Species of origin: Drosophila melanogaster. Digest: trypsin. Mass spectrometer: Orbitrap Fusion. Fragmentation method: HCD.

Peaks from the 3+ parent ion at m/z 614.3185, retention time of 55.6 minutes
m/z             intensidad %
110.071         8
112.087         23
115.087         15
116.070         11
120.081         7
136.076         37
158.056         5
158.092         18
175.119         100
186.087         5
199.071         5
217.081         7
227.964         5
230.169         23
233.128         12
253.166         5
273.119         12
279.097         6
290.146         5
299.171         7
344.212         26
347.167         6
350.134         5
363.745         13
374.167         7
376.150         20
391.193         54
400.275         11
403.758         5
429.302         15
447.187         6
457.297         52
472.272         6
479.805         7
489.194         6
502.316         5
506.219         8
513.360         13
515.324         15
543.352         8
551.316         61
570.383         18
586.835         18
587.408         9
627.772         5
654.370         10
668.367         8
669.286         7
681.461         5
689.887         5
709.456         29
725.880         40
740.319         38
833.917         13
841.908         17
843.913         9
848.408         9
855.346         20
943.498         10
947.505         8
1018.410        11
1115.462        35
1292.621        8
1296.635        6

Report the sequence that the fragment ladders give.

The precursor at m/z 614.3185 with charge 3+ has a neutral mass of 1839.934 Da.

Beginning at water plus a proton (19.018), read the y ions from the C-terminus:
y1 175.119: +156.101 = R
y2 290.146: +115.027 = D
y3 391.193: +101.047 = T
y4 506.219: +115.026 = D
y5 669.286: +163.067 = Y
y6 740.319: +71.033 = A
y7 855.346: +115.027 = D
y8 1018.410: +163.064 = Y
y9 1115.462: +97.052 = P
How far from the last y ion to MH+? 725.48 = an unresolved gap

Series: b; read from: N-terminus; start: a proton (1.007):
b1 344.212: +343.205 = N with the terminal +229.16
b2 457.297: +113.085 = L/I
b3 570.383: +113.086 = L/I

The complement of y 1115.462 lies 156.10 from b 570.383: R

Match: [+229.1629]-NLIRPYDAYDTDR, calculated mass 1839.932 Da. The mass differences alone cannot distinguish L from I.

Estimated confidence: 99%
Assignments: R-NH3 immonium = 112.087 | Y immonium = 136.076 | y1-NH3 = 158.092 | y1 = 175.119 | int. DT-H2O = 199.071 | int. DT = 217.081 | tag ion = 230.169 | y2-NH3 = 273.119 | int. YD = 279.097 | y2 = 290.146 | b1 = 344.212 | int. YDA = 350.134 | b4++ = 363.745 | y3-NH3 = 374.167 | int. PYD = 376.150 | y3 = 391.193 | b5-NH3++ = 403.758 | a2 = 429.302 | int. PYDA = 447.187 | b2 = 457.297 | y4-NH3 = 489.194 | y4 = 506.219 | b7++ = 551.316 | b3 = 570.383 | b8++ = 586.835 | y10-NH3++ = 627.772 | b9++ = 668.367 | y5 = 669.286 | b4-NH3 = 709.456 | b10++ = 725.880 | y6 = 740.319 | b12++ = 833.917 | y7 = 855.346 | y8 = 1018.410 | y9 = 1115.462